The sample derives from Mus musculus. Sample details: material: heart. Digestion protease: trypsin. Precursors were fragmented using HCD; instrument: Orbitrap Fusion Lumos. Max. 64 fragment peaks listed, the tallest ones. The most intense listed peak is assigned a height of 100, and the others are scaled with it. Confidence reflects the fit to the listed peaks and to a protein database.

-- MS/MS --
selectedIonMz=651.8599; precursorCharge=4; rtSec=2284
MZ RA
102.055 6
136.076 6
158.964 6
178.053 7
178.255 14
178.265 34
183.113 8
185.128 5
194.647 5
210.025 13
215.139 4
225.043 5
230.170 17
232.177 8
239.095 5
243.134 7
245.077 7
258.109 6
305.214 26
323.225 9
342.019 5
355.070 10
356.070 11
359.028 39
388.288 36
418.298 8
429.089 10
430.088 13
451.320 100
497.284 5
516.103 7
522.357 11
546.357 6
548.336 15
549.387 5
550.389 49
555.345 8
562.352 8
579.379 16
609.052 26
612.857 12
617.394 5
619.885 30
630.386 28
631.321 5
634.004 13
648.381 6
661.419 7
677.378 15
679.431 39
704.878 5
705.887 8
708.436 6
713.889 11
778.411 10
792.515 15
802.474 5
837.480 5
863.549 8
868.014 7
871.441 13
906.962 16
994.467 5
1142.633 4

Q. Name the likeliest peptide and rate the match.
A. SDEDK(+304.21)DK(+304.21)EGEALEVK(+304.21) (99%)

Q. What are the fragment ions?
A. [(102.055, "immonium E"), (258.109, "int. GEA"), (305.214, "tag ion"), (451.320, "y1"), (550.389, "y2"), (661.419, "y3-18"), (677.378, "int. EDK(+304.21)"), (679.431, "y3"), (704.878, "b7-18(2+)"), (713.889, "b7(2+)"), (778.411, "b8(2+)"), (792.515, "y4"), (863.549, "y5"), (871.441, "b10(2+)"), (906.962, "b11(2+)"), (994.467, "b6")]